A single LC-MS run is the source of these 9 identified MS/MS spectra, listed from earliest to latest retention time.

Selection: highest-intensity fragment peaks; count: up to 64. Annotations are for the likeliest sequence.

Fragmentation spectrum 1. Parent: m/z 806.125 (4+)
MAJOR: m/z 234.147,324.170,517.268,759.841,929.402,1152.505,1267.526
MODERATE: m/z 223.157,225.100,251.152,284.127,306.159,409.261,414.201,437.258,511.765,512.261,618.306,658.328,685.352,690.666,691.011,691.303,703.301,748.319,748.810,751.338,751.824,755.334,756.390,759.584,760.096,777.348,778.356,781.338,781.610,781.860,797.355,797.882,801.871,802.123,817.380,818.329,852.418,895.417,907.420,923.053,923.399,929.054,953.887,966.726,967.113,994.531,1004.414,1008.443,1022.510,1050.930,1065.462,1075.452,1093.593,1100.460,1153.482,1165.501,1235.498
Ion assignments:
  234.147 y2 +SK
  517.268 y5 +PGE
  618.306 y6 +T
  778.356 y7 +C[+57.0215]
  1008.443 y9 +TE
  1065.462 y10 +G
  1152.505 y11 +S
  1267.526 y12 +D
  953.887 y18(2+)
  1050.930 y20(2+) +GH
  1100.460 y21(2+) +V
  929.054 y26(3+)
  324.170 b3 +VSH
  437.258 b4 +I
  756.390 b7 +TFA
  1022.510 b9 +HE
  511.765 b9(2+)
  658.328 b12(2+) +VGH
  690.666 b19(3+)
  306.159 b3-H2O
  852.418 b16-NH3(2+)
  409.261 a4
  801.871 precursor-NH3(4+)
  284.127 int(PGE)
  802.123 precursor-NH3(4+)+i
ID: VSHITFAHEVGHNFGSPHDSGTEC[+57.0215]TPGESK (confidence 90%)

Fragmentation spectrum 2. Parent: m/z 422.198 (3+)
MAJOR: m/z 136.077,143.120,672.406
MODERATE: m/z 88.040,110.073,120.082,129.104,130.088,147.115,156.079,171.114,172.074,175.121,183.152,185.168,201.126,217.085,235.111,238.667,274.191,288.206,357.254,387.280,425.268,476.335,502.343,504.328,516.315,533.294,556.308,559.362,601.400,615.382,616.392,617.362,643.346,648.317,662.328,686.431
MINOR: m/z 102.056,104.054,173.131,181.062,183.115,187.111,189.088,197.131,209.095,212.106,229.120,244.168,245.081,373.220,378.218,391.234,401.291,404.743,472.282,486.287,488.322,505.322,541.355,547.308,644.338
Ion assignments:
  175.121 y1 +R
  425.268 y3 +LH
  556.308 y4 +M
  643.346 y5 +S
  245.081 b2 +ED
  102.056 a1
  217.085 a2
  88.040 imm(D)
  104.054 imm(M)
  110.073 imm(H)
  136.077 imm(Y)
ID: EDDVYSMLHR (confidence 95%)

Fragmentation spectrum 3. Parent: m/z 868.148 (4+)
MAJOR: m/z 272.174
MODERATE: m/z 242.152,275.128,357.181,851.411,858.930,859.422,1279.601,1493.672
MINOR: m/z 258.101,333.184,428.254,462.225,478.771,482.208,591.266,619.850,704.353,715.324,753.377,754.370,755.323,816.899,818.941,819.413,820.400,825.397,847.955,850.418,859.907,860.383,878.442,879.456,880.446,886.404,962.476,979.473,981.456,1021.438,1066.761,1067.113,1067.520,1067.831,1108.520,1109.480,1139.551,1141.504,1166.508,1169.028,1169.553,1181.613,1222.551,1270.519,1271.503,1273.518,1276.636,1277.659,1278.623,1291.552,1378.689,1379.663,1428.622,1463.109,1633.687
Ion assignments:
  272.174 y2 +PR
  753.377 y7
  1139.551 y10 +LC[+57.0215]I
  275.128 b2 +HH
  755.323 b5 +WMY
  1291.552 b10
  1428.622 b11 +H
  1109.480 b18(2+)
  1222.551 b20(2+) +LL
  754.370 y14-H2O(2+)
  1273.518 b10-H2O
  1021.438 b16-H2O(2+)
ID: HHWMYNATSYHHSYEDTGLLC[+57.0215]IHASADPR (confidence 90%)

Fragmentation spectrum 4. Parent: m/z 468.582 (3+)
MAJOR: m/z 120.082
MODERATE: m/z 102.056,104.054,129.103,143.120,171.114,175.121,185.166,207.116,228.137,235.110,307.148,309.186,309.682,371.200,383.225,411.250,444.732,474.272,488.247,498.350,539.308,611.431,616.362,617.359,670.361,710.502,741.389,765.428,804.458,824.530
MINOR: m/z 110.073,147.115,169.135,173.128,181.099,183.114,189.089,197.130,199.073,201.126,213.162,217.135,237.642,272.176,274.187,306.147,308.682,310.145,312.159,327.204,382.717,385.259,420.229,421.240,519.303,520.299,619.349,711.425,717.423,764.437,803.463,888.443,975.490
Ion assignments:
  175.121 y1 +R
  274.187 y2 +V
  411.250 y3 +H
  539.308 y4 +Q
  741.389 y6 +AM
  371.200 y6(2+)
  444.732 y7(2+) +F
  975.490 y8 +S
  488.247 y8(2+)
  199.073 b2-H2O
  312.159 b3-H2O
  102.056 a1
  189.089 a2
  306.147 int(SFA)
  104.054 imm(M)
  110.073 imm(H)
  120.082 imm(F)
ID: ESLVSFAMQHVR (confidence 99%)

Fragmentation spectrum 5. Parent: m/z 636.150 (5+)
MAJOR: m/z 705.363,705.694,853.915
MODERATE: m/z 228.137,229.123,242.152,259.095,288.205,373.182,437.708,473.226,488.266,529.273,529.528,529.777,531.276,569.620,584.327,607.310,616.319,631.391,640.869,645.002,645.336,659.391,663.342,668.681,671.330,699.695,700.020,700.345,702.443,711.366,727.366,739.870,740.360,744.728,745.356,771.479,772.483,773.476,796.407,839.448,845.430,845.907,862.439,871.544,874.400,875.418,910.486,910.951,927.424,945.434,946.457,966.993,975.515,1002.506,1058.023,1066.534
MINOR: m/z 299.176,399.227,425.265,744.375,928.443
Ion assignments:
  288.205 y2 +IR
  702.443 y6
  773.476 y7 +A
  584.327 b10(2+)
  640.869 b11(2+) +L
ID: KATRPEELLELLGGSHDLDSNQAAMVLIR (confidence 90%)

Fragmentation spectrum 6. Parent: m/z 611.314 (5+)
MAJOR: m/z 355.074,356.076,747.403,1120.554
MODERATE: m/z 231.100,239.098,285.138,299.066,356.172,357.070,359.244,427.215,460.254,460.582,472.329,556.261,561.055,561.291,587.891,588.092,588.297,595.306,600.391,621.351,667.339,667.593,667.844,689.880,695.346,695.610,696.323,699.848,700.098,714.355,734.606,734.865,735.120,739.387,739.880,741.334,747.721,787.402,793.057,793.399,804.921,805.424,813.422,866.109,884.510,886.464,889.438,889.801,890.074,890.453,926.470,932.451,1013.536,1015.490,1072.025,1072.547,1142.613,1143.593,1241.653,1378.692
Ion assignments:
  359.244 y3 +LAR
  472.329 y4 +L
  600.391 y5 +Q
  884.510 y7 +HF
  1013.536 y8 +E
  1142.613 y9 +E
  1241.653 y10 +V
  460.254 y11(3+) +H
  739.387 y12(2+) +V
  804.921 y13(2+) +M
  886.464 y14(2+) +Y
  1015.490 y16(2+) +EE
  1072.025 y17(2+) +I
  1120.554 y18(2+) +P
  793.057 y19(3+) +H
  889.438 y22(3+) +AAF
  932.451 y23(3+) +E
  356.172 int(AFH)
  793.399 y19(3+)+i
  805.424 y13(2+)+i
ID: VGTEAAFHPIEEYMVHVEEHFQLLAR (confidence 99%)

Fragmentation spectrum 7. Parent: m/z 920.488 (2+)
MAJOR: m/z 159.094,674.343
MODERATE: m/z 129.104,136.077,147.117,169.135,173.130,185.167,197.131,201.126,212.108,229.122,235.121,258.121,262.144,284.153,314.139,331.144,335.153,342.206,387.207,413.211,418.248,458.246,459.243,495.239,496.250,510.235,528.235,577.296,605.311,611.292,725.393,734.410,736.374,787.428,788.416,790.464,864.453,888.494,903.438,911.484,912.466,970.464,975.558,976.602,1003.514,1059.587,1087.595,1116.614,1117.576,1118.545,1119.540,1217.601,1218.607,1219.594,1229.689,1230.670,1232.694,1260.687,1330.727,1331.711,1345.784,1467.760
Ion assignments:
  888.494 y8
  1003.514 y9 +D
  1116.614 y10 +L
  1229.689 y11 +L
  1330.727 y12 +T
  1467.760 y13 +H
  734.410 y13(2+)
  510.235 b5
  611.292 b6 +T
  725.393 y13-H2O(2+)
  911.484 precursor-H2O(2+)
ID: DASVHTLLDALETLGER (confidence 90%)
Probable second peptide in the scan: SIWAFGPDATGPNILVDDTLPSEVDK (3+), giving b2 201.126, y2 262.144, b3 387.207, b4 458.246, b5 605.311, y6 674.343, y7 787.428, y11 1217.601

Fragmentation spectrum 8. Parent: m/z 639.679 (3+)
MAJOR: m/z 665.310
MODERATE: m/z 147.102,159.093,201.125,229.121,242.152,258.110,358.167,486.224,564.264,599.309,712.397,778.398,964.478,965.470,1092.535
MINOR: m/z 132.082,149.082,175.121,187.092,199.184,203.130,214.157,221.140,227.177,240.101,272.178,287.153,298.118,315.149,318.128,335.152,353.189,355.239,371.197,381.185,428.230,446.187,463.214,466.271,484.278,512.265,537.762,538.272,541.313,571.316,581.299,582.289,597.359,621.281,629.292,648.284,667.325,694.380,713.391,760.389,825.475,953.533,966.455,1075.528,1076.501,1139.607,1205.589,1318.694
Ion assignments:
  175.121 y1 +R
  1092.535 y9
  1205.589 y10 +L
  1318.694 y11 +L
  318.128 b3 +[+42.0106]-SST
  599.309 b6 +LPA
  712.397 b7 +L
  825.475 b8 +L
  187.092 y3-NH3(2+)
  537.762 y9-H2O(2+)
  581.299 b6-H2O
  694.380 b7-H2O
ID: [+42.0106]-SSTLPALLC[+57.0215]VGLC[+57.0215]LSQR (confidence 90%)

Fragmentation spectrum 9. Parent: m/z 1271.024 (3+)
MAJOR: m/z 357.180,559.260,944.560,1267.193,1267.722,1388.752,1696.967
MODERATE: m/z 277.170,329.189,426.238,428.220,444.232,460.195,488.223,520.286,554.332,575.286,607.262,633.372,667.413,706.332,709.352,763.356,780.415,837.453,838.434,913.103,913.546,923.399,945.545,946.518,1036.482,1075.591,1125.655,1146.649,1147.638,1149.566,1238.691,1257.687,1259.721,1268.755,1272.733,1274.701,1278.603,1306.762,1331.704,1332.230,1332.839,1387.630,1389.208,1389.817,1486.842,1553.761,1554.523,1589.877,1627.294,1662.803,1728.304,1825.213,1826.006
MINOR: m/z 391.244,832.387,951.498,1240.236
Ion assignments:
  391.244 y3 +LMK
  520.286 y4 +E
  633.372 y5 +I
  944.560 y8 +PTL
  1075.591 y9 +M
  1146.649 y10 +A
  1274.701 y11 +Q
  1486.842 y13 +VI
  1696.967 y15 +PL
  1125.655 y20(2+)
  1238.691 y22(2+) +PE
  357.180 b4
  488.223 b5 +M
  559.260 b6 +A
  706.332 b7 +F
  763.356 b8 +G
  923.399 b9 +C[+57.0215]
  1036.482 b10 +I
  1149.566 b11 +L
  1278.603 b12 +E
  1257.687 y11-NH3
  426.238 int(PSQL)
  444.232 int(GC[+57.0215]IL)
  554.332 int(PSQLK)
  667.413 int(PTLIEL)
ID: DAAVMAFGC[+57.0215]ILEGPEPSQLKPLVIQAMPTLIELMK (confidence 90%)

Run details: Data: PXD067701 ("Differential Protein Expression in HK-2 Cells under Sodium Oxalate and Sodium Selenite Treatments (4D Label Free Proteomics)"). Material from Homo sapiens was analysed. Recorded for this sample: strain: HK-2; material: cells. Proteolysis: trypsin. The instrument in this experiment was Q Exactive; ions were fragmented by HCD.